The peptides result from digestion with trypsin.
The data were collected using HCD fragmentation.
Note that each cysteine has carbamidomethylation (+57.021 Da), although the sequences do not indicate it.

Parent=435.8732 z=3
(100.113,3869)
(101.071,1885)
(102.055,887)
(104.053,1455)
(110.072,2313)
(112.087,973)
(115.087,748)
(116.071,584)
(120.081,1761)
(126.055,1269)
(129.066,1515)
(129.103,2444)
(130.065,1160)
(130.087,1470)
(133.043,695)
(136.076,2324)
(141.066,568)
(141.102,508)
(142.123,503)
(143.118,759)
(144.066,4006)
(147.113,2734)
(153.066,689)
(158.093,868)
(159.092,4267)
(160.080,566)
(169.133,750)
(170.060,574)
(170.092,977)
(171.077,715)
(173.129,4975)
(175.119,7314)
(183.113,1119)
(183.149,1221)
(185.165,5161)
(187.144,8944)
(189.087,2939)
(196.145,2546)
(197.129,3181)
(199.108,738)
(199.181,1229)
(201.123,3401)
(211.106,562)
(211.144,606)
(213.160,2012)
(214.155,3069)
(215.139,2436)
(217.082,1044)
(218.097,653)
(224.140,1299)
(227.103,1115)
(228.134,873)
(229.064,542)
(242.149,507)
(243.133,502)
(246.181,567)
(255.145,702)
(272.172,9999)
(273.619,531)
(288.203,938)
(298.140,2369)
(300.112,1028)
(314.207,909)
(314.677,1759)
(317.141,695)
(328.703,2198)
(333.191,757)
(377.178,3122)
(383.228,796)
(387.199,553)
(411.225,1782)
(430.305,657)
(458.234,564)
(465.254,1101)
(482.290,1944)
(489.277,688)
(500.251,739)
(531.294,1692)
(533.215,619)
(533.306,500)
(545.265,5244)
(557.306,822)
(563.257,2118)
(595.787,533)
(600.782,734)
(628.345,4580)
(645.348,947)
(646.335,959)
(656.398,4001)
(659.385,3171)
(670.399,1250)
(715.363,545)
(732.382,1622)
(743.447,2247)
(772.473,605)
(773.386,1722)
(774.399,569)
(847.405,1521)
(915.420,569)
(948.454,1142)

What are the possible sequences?
DTCRPLWSDR [99%]

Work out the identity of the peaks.
112.087: imm. R-NH3; 133.043: imm. C(cam); 158.093: y1-NH3; 159.092: imm. W; 175.119: y1; 189.087: a2; 217.082: b2; 273.619: y4-NH3 2+; 377.178: y3; 387.199: y6 2+; 465.254: y7 2+; 533.215: b4; 545.265: y8 2+; 563.257: y4; 595.787: y9 2+; 773.386: y6